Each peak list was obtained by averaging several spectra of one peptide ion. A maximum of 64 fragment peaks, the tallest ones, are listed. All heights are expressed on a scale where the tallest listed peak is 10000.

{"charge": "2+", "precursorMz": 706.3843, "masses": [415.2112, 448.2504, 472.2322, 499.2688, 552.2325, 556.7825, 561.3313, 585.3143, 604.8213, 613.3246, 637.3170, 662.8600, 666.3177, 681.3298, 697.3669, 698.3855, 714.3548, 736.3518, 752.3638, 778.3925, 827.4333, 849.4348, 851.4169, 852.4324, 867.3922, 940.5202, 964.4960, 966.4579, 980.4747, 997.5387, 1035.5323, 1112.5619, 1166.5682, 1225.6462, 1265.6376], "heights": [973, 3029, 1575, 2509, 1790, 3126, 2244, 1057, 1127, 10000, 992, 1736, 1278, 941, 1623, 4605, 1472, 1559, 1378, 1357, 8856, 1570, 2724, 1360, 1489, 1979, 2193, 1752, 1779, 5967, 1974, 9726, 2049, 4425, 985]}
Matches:
#1 SVIDGIEHIAMVK (firm)
PTMs: none; Chemical formula: C62H106N16O19S
Identified fragments: 613.3246: y11 2+ | 1112.5619: y10 | 827.4333: y7 | 997.5387: y9 | 698.3855: y6 | 1225.6462: y11 | 556.7825: y10 2+ | 448.2504: y4 | 851.4169: b8 | 499.2688: y9 2+ | 561.3313: y5 | 964.4960: b9 | 1166.5682: b11 | 940.5202: y8 | 1035.5323: b10 | 662.8600: y12 2+ | 697.3669: p-H2O 2+ | 472.2322: b5 | 714.3548: b7 | 852.4324: b8 13C | 585.3143: b6 | 1265.6376: b12 | 415.2112: b4

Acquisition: The sample originates from Zea mays. Fragmented using CID.